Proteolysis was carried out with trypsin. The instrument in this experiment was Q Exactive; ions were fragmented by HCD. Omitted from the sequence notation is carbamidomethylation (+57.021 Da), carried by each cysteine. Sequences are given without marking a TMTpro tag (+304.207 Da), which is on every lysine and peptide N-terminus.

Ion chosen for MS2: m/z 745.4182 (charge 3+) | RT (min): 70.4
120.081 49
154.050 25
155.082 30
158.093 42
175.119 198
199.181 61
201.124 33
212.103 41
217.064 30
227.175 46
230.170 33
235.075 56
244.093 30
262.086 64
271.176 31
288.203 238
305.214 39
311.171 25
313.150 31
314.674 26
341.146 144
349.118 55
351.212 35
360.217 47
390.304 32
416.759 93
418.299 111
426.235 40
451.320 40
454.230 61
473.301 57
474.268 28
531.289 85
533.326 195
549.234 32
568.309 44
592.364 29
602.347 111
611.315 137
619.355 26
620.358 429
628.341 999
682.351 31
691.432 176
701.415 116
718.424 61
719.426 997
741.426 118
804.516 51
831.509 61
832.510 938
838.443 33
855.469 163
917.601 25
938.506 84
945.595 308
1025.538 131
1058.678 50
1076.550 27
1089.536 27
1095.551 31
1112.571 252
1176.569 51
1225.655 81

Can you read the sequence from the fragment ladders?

The 3+ precursor ion, m/z 745.4182, has neutral mass 2233.233 Da.

y ladder as read from the C-terminus, with water plus a proton (19.018) as the base:
y1 175.119: +156.101 = R
y2 288.203: +113.084 = L/I
y ion 474.268: +186.065 = possibly W, or A + D, or E + G (order not shown)
y ion 531.289: +57.021 = G
y ion 628.341: +97.052 = P
y ion 741.426: +113.085 = L/I
y ion 855.469: +114.043 = N
y ion 1089.536: +234.067 = possibly M(+15.99) + S (order not shown)
y ion 1176.569: +87.033 = S
End of the y ladder to MH+: 1057.67 = residues not identified by this step

The b series is read from the N-terminus and starts from a proton (1.007):
b1 418.299: +417.292 = L/I with the terminal +304.21
b2 533.326: +115.027 = D
b3 620.358: +87.032 = S
b4 719.426: +99.068 = V
b5 832.510: +113.084 = L/I
b6 945.595: +113.085 = L/I
b7 1058.678: +113.083 = L/I

That gives LDSVLLLS[gap 234.067]NLPG[gap 186.065]LR; these steps do not settle the rest. L is written for L/I.

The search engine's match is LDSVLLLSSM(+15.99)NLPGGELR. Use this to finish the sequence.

Gap 234.067 -> SM(+15.99) (234.067)
Gap 186.065 -> GE (186.064)
Calculated mass 2233.231 Da; observed 2233.233 Da.

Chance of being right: 99%
Ions assigned:
y6+	628.341
b4+	719.426
b5+	832.510
b3+	620.358
b6+	945.595
y11-CH4SO+	1112.571
y2+	288.203
y1+	175.119
b2+	533.326
a4+	691.432
y8+	855.469
int PGGE	341.146
y6-NH3+	611.315
y10-CH4SO+	1025.538
y7+	741.426
b4-H2O+	701.415
b1+	418.299
b3-H2O+	602.347
y5+	531.289
y9-CH4SO+	938.506
y12-CH4SO+	1225.655
int M(+15.99)N	262.086
int LL-CO	199.181
int PGGEL	454.230
int SM(+15.99)	235.075
int SM(+15.99)N	349.118
y11+	1176.569
a5+	804.516
b7+	1058.678
int LL	227.175
y1-NH3+	158.093
int PGG	212.103
tag ion	305.214
int LS	201.124
y8-NH3+	838.443
a1+	390.304
y2-NH3+	271.176
int PG	155.082
int GGE	244.093
int SM(+15.99)-H2O	217.064
a3+	592.364
y4+	474.268
y10+	1089.536
y6++	314.674
a6+	917.601